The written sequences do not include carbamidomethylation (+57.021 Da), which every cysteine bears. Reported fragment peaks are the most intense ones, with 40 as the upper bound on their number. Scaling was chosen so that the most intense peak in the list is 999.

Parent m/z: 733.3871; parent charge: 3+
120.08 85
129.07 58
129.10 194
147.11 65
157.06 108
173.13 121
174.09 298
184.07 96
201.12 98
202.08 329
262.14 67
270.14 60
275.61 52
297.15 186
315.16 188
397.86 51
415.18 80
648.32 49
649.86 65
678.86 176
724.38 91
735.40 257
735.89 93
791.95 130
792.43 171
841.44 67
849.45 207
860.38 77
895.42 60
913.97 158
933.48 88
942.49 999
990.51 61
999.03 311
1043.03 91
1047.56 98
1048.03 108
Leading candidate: NSLGEDILLNLRPDEEKDK, probability 90%
Modifications: none; Molecular formula: C93H156N26O35; Precursor mass error: +7.6 ppm; Share of listed intensity explained: 77%; Cleavages seen: 11 of 18; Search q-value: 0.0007; Protein: Eukaryotic peptide chain release factor subunit 1 (erfa-1, O16520); Position in protein: 343-361; Species: Caenorhabditis elegans; Observed mass: 2197.139 Da; Order not fixed by the main ion series: N1-S2, L9-R12, P13-D14, E15-K17
Marked peaks:
y1 147.11
y2 262.14
y5 648.32
y7 860.38
y11(2+) 678.86
y12(2+) 735.40
y13(2+) 791.95
y14(2+) 849.45
y15(2+) 913.97
y16(2+) 942.49
y17(2+) 999.03
b2 202.08
b3 315.16
y1-H2O 129.10
y16-H2O(2+) 933.48
y17-NH3(2+) 990.51
b2-H2O 184.07
b3-H2O 297.15
a2 174.09
SL-CO internal 173.13
SL internal 201.12
LGED internal 415.18

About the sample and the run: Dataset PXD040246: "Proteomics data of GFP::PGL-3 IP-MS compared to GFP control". The sample was obtained from Caenorhabditis elegans. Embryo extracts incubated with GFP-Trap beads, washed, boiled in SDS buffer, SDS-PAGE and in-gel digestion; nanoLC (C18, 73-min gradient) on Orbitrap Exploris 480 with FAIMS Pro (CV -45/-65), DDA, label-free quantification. Conditions of this sample: material: embryos; treatment: heat stress (26 °C); extract: GFP-Trap immunoprecipitation. Cleavage enzyme: trypsin. The instrument was Orbitrap Exploris 480, and the fragmentation method was HCD.